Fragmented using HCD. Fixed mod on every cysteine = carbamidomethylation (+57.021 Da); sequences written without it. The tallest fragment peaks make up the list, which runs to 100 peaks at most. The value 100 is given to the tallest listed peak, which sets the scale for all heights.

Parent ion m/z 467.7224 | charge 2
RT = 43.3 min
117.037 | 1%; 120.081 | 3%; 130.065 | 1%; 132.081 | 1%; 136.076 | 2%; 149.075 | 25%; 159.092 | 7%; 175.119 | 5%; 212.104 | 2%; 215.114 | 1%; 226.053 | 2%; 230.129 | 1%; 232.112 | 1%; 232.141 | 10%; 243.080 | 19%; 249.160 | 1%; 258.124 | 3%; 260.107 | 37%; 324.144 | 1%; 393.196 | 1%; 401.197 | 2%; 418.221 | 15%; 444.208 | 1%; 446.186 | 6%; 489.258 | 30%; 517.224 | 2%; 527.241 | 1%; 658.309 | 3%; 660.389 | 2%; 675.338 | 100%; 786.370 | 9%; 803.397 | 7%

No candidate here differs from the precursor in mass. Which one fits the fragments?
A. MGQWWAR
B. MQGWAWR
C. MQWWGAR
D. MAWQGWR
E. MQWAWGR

E, which is MQWAWGR. Matches (b and y ions) = 2 for A, 4 for B, 6 for C, 4 for D and 9 for E.

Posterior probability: 99%
Labelled peaks: y1 175.119, y2 232.141, y3 418.221, y4 489.258, y5 675.338, y6 803.397, b2 260.107, b3 446.186, b4 517.224, y2-NH3 215.114, y3-NH3 401.197, y5-NH3 658.309, y6-NH3 786.370, b2-NH3 243.080, a2 232.112, int WA-CO 230.129, int WA 258.124, int WAW 444.208, immonium W 159.092